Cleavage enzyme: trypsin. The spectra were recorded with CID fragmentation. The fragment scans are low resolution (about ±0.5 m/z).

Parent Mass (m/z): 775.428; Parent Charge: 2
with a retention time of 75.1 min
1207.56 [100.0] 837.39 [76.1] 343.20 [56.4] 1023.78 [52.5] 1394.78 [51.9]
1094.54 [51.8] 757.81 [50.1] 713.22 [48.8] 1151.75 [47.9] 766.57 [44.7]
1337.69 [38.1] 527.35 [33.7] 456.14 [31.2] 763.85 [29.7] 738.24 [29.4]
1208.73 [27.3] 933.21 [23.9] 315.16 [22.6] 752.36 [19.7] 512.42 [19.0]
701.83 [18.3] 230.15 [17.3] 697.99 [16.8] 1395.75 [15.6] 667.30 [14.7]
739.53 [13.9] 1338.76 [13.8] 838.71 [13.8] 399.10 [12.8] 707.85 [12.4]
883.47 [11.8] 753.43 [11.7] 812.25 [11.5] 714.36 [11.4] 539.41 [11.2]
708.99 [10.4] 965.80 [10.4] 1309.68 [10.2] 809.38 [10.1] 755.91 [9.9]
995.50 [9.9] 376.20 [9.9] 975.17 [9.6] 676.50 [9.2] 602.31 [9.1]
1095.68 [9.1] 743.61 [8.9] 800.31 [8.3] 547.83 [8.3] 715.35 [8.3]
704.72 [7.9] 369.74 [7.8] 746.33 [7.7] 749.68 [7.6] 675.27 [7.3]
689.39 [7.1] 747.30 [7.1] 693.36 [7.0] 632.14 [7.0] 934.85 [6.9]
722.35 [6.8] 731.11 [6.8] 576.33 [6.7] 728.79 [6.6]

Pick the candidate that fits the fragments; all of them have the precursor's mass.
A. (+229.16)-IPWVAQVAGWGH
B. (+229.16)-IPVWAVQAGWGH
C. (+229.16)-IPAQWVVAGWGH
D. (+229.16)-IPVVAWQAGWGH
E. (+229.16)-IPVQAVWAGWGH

E - (+229.16)-IPVQAVWAGWGH. The b and y ion matches total 10 for A, 11 for B, 10 for C, 12 for D and 17 for E.

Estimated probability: 0.99
Peak annotations:
y3 399.10
y4 456.14
y5 527.35
y6 713.22
y7 812.25
y8 883.47
y11 1207.56
b1 343.20
b3 539.41
b4 667.30
b5 738.24
b6 837.39
b7 1023.78
b8 1094.54
b9 1151.75
b10 1337.69
b11 1394.78
a1 315.16
a10 1309.68
precursor-H2O^2 766.57
y6 M+1 714.36
b8 M+1 1095.68
y11 M+1 1208.73
b10 M+1 1338.76
b11 M+1 1395.75